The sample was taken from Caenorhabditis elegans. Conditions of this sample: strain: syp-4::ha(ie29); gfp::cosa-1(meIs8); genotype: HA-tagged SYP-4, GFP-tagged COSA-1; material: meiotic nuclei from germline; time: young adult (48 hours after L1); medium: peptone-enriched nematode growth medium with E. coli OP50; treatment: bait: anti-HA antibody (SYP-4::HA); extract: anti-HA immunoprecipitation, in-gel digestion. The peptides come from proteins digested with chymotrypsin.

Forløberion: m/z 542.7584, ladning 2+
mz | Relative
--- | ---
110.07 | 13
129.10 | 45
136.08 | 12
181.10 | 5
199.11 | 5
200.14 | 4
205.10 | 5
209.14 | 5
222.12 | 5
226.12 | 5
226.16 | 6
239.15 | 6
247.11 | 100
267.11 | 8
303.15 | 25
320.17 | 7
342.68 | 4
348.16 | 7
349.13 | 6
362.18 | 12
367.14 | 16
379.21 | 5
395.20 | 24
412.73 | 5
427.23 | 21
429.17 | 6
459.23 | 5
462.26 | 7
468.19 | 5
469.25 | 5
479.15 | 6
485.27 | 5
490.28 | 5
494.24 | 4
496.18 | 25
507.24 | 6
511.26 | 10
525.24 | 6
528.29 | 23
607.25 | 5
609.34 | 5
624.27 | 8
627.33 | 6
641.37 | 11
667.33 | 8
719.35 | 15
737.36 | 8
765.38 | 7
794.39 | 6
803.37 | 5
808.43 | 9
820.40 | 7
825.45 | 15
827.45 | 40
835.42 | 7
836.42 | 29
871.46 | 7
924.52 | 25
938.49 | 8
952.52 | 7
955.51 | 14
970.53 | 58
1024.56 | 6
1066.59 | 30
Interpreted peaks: y2 +PM 247.11; y3 +T 348.16; b3 +DNH 367.14; b4 +E 496.18; b5 +K 624.27; b6 +I 737.36; b3-18 349.13; b4-17 479.15; b5-17 607.25; b6-18 719.35; b7-18 820.40; b8-18^2+ 459.23; a4 468.19; int(HEK) 395.20; immonium H 110.07
Hits:
#1 DNHEKITPM	0.99
PTMs: none; Formula: C45H73N13O16S; Calculated mass: 1083.5019 Da; Matched intensity: 30%; Backbone bonds with an ion: 5 of 8; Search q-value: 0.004; Protein match: WW domain-containing protein (tcer-1, Q95PX7); Neutral mass: 1083.502 Da; Specificity: one end was not made by the enzyme